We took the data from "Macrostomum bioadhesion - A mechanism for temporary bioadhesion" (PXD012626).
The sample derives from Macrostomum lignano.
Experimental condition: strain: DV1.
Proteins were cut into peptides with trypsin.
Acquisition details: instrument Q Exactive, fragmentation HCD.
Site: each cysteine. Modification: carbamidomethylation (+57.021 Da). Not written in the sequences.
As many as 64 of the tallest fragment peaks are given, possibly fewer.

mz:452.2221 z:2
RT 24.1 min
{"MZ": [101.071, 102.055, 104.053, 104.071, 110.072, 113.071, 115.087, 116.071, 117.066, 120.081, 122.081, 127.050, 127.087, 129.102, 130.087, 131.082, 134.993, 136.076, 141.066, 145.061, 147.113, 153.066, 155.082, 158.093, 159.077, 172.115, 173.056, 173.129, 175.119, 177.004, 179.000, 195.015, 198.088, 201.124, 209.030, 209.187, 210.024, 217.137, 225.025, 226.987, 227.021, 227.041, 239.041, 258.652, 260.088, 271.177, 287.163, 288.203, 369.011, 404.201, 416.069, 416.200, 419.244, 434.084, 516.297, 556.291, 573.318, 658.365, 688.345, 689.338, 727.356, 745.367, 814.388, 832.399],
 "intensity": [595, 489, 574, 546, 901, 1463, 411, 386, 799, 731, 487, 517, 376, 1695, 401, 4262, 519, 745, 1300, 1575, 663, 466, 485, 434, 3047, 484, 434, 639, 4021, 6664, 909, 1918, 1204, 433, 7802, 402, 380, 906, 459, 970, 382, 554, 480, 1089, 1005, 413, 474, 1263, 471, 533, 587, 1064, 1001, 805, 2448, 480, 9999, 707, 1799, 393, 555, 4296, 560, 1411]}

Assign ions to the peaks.
y1+ +R = 175.119, y2+ +L = 288.203, y3+ +M = 419.244, y4+ +P = 516.297, y4++ = 258.652, y5+ +G = 573.318, y5++ = 287.163, y6+ +D = 688.345, y7+ +G = 745.367, y8+ +S = 832.399, b2+ +AS = 159.077, y1-NH3+ = 158.093, y2-NH3+ = 271.177, y5-NH3+ = 556.291, y7-H2O+ = 727.356, y8-H2O+ = 814.388, b2-H2O+ = 141.066, b3-H2O+ = 198.088, a2+ = 131.082, int SG-CO = 117.066, int SG-H2O = 127.050, int GP-CO = 127.087, int SG = 145.061, int GP = 155.082, int GD = 173.056, int SGD = 260.088, imm(M) = 104.053

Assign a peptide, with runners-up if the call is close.
- ASGDGPMLR	secure

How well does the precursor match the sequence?
The theoretical m/z is 452.2213, which gives an error of +1.8 ppm.